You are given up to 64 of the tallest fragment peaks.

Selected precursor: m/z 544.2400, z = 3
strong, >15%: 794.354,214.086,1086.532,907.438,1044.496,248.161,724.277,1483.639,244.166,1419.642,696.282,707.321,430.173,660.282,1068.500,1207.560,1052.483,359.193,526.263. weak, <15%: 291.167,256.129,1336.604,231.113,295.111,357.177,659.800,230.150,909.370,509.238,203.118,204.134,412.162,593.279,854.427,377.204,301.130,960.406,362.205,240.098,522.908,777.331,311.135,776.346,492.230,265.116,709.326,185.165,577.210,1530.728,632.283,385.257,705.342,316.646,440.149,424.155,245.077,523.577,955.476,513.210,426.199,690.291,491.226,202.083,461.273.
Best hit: FM(ox)EYHISNTDETK (prob. 0.99)
Formula: C70H103N17O26S
Matched intensity: 60%
Bond coverage: 11 of 12
Protein: Fatty acid synthase subunit alpha (FAS2, P19097)
Species: Saccharomyces cerevisiae
Neutral mass: 1629.698 Da
Residues whose order the peaks leave open: T12-K13
What each peak is:
202.083: internal-SN
230.150: y2-H2O
231.113: b2-CH4SO
245.077: internal-DE
248.161: y2
295.111: b2
301.130: internal-YH
359.193: y3-H2O
377.204: y3
412.162: internal-EYH-H2O
424.155: b3
430.173: internal-EYH
440.149: internal-M(ox)EY
492.230: y4
522.908: precursor-CH4SO^3+
577.210: internal-M(ox)EYH
593.279: y5
659.800: y11-H2O^2+
660.282: b5-CH4SO
690.291: y6-NH3
696.282: a5
707.321: y6
724.277: b5
776.346: y7-H2O
777.331: y7-NH3
794.354: y7
907.438: y8
1044.496: y9
1207.560: y10
1336.604: y11
1419.642: y12-CH4SO
1483.639: y12

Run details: This one is from Saccharomyces cerevisiae. The sample: material: affinity pull-down eluate. Protease for the digest: trypsin. Mass spectrometer: Orbitrap Fusion Lumos. The peak lists were processed by MaxQuant, which moves fragments of known charge to their 1+ m/z.